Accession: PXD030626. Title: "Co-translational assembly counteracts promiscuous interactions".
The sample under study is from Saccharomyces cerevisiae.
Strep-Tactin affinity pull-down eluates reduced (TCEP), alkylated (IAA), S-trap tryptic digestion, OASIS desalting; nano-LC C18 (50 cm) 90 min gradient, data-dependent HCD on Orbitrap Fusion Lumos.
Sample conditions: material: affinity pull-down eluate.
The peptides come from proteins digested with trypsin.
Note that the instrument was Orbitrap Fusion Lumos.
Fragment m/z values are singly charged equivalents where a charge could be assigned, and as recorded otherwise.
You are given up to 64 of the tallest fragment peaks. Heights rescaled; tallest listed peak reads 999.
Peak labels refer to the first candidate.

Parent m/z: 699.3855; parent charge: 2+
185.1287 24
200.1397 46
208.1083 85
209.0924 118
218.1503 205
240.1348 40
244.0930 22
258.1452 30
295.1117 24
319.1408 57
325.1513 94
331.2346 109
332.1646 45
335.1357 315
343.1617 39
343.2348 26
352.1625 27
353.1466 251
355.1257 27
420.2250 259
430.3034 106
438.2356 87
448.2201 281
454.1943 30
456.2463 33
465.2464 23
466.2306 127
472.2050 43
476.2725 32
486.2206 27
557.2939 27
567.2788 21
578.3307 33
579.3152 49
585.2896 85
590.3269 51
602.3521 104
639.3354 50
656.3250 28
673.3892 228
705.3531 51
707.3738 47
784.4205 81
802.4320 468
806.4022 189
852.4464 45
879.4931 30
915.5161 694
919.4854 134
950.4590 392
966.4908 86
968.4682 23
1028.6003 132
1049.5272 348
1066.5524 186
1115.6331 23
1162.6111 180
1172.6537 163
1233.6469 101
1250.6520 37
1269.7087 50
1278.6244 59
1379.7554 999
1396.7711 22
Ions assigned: [(218.1503, "y2 +AK"), (331.2346, "y3 +I"), (430.3034, "y4 +V"), (602.3521, "y6 +GD"), (673.3892, "y7 +A"), (802.4320, "y8 +E"), (915.5161, "y9 +I"), (1028.6003, "y10 +I"), (1115.6331, "y11 +S"), (1172.6537, "y12 +G"), (1269.7087, "y13 +P"), (968.4682, "b10"), (200.1397, "y2-H2O"), (784.4205, "y8-H2O"), (208.1083, "b2-H2O"), (209.0924, "b2-NH3"), (352.1625, "b4-H2O"), (353.1466, "b4-NH3"), (465.2464, "b5-H2O"), (466.2306, "b5-NH3"), (578.3307, "b6-H2O"), (579.3152, "b6-NH3"), (707.3738, "b7-H2O"), (950.4590, "b10-H2O"), (1049.5272, "b11-H2O"), (1162.6111, "b12-H2O"), (1233.6469, "b13-H2O"), (185.1287, "IA internal"), (240.1348, "GSI-H2O internal"), (244.0930, "AGD internal"), (258.1452, "GSI internal"), (343.1617, "AGDV internal")]
Top candidate: QPGSIIEAGDVIAK (99%)
PTMs: none
Monoisotopic mass: 1396.7562 Da
Explained intensity: 56%
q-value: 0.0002
Source protein: Acetyl-CoA carboxylase, mitochondrial (HFA1, P32874)
Location: 822-835
Observed mass: 1396.756 Da